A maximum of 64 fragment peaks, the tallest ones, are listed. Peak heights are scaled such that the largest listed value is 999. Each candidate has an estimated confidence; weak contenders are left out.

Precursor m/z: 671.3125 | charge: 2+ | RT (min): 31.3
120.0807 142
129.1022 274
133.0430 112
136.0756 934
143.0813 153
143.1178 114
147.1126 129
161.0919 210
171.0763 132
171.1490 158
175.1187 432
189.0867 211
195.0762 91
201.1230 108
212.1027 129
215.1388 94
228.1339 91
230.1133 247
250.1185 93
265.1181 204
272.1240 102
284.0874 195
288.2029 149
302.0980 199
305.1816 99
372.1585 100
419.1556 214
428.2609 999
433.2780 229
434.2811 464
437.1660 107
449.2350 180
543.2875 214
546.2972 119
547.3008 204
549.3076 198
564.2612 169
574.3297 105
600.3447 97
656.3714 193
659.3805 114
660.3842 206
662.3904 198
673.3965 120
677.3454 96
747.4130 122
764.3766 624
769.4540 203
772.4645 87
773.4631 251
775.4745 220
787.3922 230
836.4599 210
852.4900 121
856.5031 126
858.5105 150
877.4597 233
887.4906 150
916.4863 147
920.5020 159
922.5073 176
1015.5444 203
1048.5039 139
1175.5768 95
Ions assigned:
y1 +K	147.11
y3 +TG	305.18
y5 +GS	449.24
y6 +D	564.26
y7 +L	677.35
y8 +S	764.38
y9 +I	877.46
b3 +EGD	302.10
y1-H2O	129.10
b3-H2O	284.09
imm(Y)	136.08
Leading candidate: EGDYISLDGSTGK
Reliability: leaning
Other candidates: EGDYLSLDGSTGK (doubtful)
Leucine and isoleucine cannot be told apart here.
Neutral mass: 1340.610 Da

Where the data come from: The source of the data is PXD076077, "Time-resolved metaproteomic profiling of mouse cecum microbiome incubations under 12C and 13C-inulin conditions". Proteins were cut into peptides with trypsin. Precursors were fragmented using HCD; instrument: Orbitrap Fusion.